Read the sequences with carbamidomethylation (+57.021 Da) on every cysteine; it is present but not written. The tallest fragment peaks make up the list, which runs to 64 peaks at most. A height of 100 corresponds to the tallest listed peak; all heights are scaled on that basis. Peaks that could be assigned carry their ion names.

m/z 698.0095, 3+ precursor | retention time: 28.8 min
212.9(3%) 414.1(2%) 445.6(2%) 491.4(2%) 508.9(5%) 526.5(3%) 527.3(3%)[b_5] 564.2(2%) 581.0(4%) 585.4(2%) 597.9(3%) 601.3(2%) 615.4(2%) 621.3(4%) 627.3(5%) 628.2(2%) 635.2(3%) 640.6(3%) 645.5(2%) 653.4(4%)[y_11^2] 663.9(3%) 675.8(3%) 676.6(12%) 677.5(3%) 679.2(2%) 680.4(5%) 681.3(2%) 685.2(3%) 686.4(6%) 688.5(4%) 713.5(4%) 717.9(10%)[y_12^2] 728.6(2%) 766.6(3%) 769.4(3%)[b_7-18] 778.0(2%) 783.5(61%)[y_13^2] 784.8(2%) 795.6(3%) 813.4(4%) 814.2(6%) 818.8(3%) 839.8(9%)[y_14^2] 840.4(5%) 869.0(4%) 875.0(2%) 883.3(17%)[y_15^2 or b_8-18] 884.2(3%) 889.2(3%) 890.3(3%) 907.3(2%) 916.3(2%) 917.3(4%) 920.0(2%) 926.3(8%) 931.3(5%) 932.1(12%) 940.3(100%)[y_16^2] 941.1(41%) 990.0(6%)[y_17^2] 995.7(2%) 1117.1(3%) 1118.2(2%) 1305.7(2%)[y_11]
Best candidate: LVNSLMENGYIDRNPDNK
Probability: 0.90
Calculated mass: 2091.0055 Da; Precursor mass error: +0.6 ppm; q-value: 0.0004; Neutral mass: 2091.007 Da

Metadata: Source species: Trichococcus patagoniensis. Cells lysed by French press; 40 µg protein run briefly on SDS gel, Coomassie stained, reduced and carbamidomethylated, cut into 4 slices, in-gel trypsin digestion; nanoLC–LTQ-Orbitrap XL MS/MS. The protease used was trypsin. Fragmentation by CID. Fragment tolerance: 0.5 m/z.